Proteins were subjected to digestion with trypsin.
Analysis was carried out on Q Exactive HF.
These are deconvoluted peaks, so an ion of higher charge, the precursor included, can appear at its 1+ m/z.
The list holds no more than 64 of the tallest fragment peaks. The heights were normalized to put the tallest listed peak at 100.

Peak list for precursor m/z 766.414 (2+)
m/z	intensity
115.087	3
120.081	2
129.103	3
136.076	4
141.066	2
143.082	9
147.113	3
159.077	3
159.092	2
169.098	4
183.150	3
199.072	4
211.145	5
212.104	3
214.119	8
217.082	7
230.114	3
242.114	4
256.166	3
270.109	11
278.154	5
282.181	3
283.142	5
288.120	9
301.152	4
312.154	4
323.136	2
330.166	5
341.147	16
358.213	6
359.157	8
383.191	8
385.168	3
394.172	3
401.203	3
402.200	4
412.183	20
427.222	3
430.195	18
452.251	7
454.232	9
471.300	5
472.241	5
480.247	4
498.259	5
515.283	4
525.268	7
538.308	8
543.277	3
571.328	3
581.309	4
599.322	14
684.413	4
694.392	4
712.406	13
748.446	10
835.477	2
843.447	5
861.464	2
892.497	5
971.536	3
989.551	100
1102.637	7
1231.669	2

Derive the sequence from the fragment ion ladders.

The precursor sits at m/z 766.414 with charge 2+, so the neutral mass is 1530.813 Da.

y series, C-terminal residue first, counted from water plus a proton (19.018):
y1 147.113: +128.095 = K
y2 278.154: +131.041 = M
y4 538.308: +260.154 = perhaps F + L/I (order unknown)
y6 748.446: +210.138 = perhaps L/I + P (order unknown)
y7 835.477: +87.031 = S
y8 892.497: +57.020 = G
y9 989.551: +97.054 = P
y10 1102.637: +113.086 = L/I
y11 1231.669: +129.032 = E
From the last y ion to the intact peptide (MH+): 300.15 = a stretch that the mass alone does not identify

The b ladder begins at 1.007 (a proton) and is read from the N-terminus:
b2 143.082: +142.075 = a mass that would fit A + A
b3 214.119: +71.037 = A
b4 301.152: +87.033 = S
b5 430.195: +129.043 = E
b6 543.277: +113.082 = L/I

The steps fix [142.075]ASELPGS[210.138][260.154]MK, where a mass stands for residues that they leave open. Mass does not tell L from I, so L stands for either.

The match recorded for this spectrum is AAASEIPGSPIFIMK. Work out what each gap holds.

Gap 142.075 -> AA (142.074)
Gap 210.138 -> PI (210.137)
Gap 260.154 -> FI (260.152)
Peptide mass: 1530.812 Da (calculated).

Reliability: 0.99
Fragment matches:
ion	m/z
y1	147.11
y2	278.15
y4	538.31
y6	748.45
y7	835.48
y8	892.50
y9	989.55
y10	1102.64
y11	1231.67
b2	143.08
b3	214.12
b4	301.15
b5	430.20
b6	543.28
y1-H2O	129.10
y9-H2O	971.54
b4-H2O	283.14
b5-H2O	412.18
b6-H2O	525.27
a2	115.09
a5	402.20
a6	515.28
int AS-H2O	141.07
int AS	159.08
int IP-CO	183.15
int SE-H2O	199.07
int IP	211.15
int AAS-H2O	212.10
int SE	217.08
int AAS	230.11
int PGS	242.11
int ASE-H2O	270.11
int ASE	288.12
int SEI-H2O	312.15
int SEI	330.17
int PIF	358.21
int AASE	359.16
int ASEI	401.20
int SEIP	427.22
int PGSPI	452.25
int PIFI	471.30
int PGSPIF	599.32
imm(F)	120.08